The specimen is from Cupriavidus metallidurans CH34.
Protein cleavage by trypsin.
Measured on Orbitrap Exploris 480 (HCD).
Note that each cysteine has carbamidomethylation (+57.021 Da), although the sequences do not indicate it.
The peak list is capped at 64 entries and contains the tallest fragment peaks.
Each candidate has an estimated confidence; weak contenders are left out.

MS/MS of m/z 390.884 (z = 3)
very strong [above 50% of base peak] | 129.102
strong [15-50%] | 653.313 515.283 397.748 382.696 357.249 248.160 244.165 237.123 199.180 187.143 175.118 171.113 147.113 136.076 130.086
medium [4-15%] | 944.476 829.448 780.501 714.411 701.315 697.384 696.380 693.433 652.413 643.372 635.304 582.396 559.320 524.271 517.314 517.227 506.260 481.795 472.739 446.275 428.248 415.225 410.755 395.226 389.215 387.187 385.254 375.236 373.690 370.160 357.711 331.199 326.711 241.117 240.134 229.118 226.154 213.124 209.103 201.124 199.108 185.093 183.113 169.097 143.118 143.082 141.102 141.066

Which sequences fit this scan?
1) LLDN(+0.98)AKSPSPK, firm, 99%

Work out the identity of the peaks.
129.102 → y1-H2O
147.113 → y1
244.165 → y2
130.086 → y1-NH3
515.283 → y5
199.180 → a2
226.154 → y2-H2O
415.225 → y8^2
829.448 → y8
428.248 → y4
472.739 → y9^2
643.372 → y6
357.711 → y7^2
714.411 → y7
944.476 → y9
697.384 → y7-NH3
331.199 → y3